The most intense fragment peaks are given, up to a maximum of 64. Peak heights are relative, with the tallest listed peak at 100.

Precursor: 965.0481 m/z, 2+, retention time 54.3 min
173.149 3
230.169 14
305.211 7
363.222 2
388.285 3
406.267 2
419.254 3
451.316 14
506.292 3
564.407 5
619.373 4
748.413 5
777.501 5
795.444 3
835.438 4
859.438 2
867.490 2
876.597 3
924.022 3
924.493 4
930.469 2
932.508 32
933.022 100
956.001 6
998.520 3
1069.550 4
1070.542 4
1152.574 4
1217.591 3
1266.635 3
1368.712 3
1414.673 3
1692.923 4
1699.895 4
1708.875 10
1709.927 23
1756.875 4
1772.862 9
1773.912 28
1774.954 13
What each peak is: y1 +K[TMTpro] (451.316); y2 +L (564.407); y4 +NV (777.501); y5 +V (876.597); b1 +[TMTpro]-T (406.267); b8 (1152.574); b9 +N (1266.635)
Sequence: [TMTpro]-TM[Oxidation]QGSEVVNVLK[TMTpro], probable, 90%
Formula: C71[13C]14H147N17[15N]4O26S
Theoretical neutral mass: 1928.0898 Da
Precursor error: -4.2 ppm
Share of listed intensity explained: 10%
Bonds covered: 6 of 11
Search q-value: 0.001
Precursor neutral mass: 1928.082 Da

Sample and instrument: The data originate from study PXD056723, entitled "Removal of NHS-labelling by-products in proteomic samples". Species in the dataset: Homo sapiens and Bos taurus. Experimental condition: strain: Expi293; material: cell line tryptic peptides; treatment: Tris quench. The sample was digested using trypsin. Spectra were recorded on Orbitrap Ascend using HCD fragmentation.